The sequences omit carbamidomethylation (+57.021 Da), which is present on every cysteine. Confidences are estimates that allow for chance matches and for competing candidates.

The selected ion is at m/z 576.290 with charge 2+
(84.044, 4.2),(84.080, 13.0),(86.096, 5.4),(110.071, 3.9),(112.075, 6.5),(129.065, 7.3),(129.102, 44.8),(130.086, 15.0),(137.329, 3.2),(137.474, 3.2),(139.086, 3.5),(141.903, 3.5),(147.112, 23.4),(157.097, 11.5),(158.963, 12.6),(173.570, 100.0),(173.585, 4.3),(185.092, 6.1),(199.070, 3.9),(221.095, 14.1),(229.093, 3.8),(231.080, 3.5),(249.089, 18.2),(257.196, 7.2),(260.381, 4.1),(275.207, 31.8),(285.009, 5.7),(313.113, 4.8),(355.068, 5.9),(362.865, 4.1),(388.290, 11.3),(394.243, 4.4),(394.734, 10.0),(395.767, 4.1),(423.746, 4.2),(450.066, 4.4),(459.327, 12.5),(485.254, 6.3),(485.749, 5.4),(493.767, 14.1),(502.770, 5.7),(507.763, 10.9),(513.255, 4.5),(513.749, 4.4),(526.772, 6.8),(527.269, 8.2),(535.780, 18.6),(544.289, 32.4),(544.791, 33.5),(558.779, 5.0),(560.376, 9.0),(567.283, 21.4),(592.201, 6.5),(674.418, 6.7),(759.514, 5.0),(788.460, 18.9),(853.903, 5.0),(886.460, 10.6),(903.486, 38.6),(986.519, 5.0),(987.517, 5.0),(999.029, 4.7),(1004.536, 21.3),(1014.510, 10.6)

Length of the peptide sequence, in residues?
Peptide length = 10 residues.

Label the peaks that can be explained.
147.112 = y1 +K, 275.207 = y2 +K, 388.290 = y3 +L, 459.327 = y4 +A, 560.376 = y5 +T, 674.418 = y6 +N, 788.460 = y7 +N, 394.734 = y7²⁺, 903.486 = y8 +D, 1004.536 = y9 +T, 502.770 = y9²⁺, 249.089 = b2 +M(ox)T, 592.201 = b5 +DNN, 129.102 = y1-H2O, 130.086 = y1-NH3, 257.196 = y2-H2O, 886.460 = y8-NH3, 986.519 = y9-H2O, 987.517 = y9-NH3, 493.767 = y9-H2O²⁺, 185.092 = b2-CH4SO, 231.080 = b2-H2O, 221.095 = a2, 544.289 = prec-CH4SO²⁺, 567.283 = prec-H2O²⁺, 229.093 = int. NN, 84.080 = K-NH3 immonium, 86.096 = L/I immonium, 544.791 = prec-CH4SO²⁺ iso1

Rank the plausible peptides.
M(ox)TDNNTALKK, probability 99%

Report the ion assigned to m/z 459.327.
Ion: y4. m/z: 459.327. Corresponds to the last 4 residues (ALKK), charge 1+.

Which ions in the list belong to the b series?
b2 and b5.